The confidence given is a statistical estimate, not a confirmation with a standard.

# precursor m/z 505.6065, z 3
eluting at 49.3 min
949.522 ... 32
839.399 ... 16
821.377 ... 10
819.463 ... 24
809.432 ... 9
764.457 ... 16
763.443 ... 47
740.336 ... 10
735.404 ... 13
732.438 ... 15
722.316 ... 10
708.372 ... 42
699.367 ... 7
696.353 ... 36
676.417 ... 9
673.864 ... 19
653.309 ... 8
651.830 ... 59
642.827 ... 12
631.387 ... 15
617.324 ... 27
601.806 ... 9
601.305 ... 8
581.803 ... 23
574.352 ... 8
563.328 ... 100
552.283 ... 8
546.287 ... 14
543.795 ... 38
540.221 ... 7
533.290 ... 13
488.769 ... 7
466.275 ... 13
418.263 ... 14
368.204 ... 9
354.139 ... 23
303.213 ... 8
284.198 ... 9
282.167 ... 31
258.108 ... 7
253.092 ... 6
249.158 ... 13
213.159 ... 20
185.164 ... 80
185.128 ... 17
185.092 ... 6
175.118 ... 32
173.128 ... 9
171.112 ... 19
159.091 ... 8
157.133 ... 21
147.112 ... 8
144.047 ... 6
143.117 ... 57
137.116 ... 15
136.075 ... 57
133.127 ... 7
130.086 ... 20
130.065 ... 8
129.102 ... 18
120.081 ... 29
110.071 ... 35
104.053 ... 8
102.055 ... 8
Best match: VLTDHWSIPYKR (99%)
Modifications: none
Elemental formula: C71H107N19O18
Precursor mass error: -4.3 ppm
Intensity explained: 54%
Neutral mass: 1513.798 Da
Residues the ladder does not order: none
Annotation:
949.522 ... 32 (y7)
839.399 ... 16 (b7)
821.377 ... 10 (unassigned)
819.463 ... 24 (unassigned)
809.432 ... 9 (unassigned)
764.457 ... 16 (unassigned)
763.443 ... 47 (y6)
740.336 ... 10 (unassigned)
735.404 ... 13 (unassigned)
732.438 ... 15 (unassigned)
722.316 ... 10 (unassigned)
708.372 ... 42 (y11^2+)
699.367 ... 7 (y11-H2O^2+)
696.353 ... 36 (unassigned)
676.417 ... 9 (y5)
673.864 ... 19 (unassigned)
653.309 ... 8 (unassigned)
651.830 ... 59 (y10^2+)
642.827 ... 12 (y10-H2O^2+)
631.387 ... 15 (unassigned)
617.324 ... 27 (unassigned)
601.806 ... 9 (y9^2+ isotope)
601.305 ... 8 (y9^2+)
581.803 ... 23 (unassigned)
574.352 ... 8 (unassigned)
563.328 ... 100 (y4)
552.283 ... 8 (unassigned)
546.287 ... 14 (unassigned)
543.795 ... 38 (y8^2+)
540.221 ... 7 (internal TDHW)
533.290 ... 13 (unassigned)
488.769 ... 7 (unassigned)
466.275 ... 13 (y3)
418.263 ... 14 (unassigned)
368.204 ... 9 (unassigned)
354.139 ... 23 (internal TDH)
303.213 ... 8 (y2)
284.198 ... 9 (unassigned)
282.167 ... 31 (y4^2+)
258.108 ... 7 (unassigned)
253.092 ... 6 (internal DH)
249.158 ... 13 (unassigned)
213.159 ... 20 (b2)
185.164 ... 80 (a2)
185.128 ... 17 (unassigned)
185.092 ... 6 (unassigned)
175.118 ... 32 (y1)
173.128 ... 9 (unassigned)
171.112 ... 19 (unassigned)
159.091 ... 8 (immonium W)
157.133 ... 21 (unassigned)
147.112 ... 8 (unassigned)
144.047 ... 6 (unassigned)
143.117 ... 57 (unassigned)
137.116 ... 15 (unassigned)
136.075 ... 57 (immonium Y)
133.127 ... 7 (unassigned)
130.086 ... 20 (unassigned)
130.065 ... 8 (unassigned)
129.102 ... 18 (unassigned)
120.081 ... 29 (unassigned)
110.071 ... 35 (immonium H)
104.053 ... 8 (unassigned)
102.055 ... 8 (unassigned)

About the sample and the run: The sample comes from Homo sapiens. Conditions of this sample: extract: whole proteome; method: triplex SILAC (light/medium/heavy), basic reversed-phase fractionation, Q Exactive; silac mix: light lenalidomide 1 uM, medium lenalidomide 10 uM, heavy DMSO; fraction: 20. Protease: trypsin. Fragmentation method: HCD.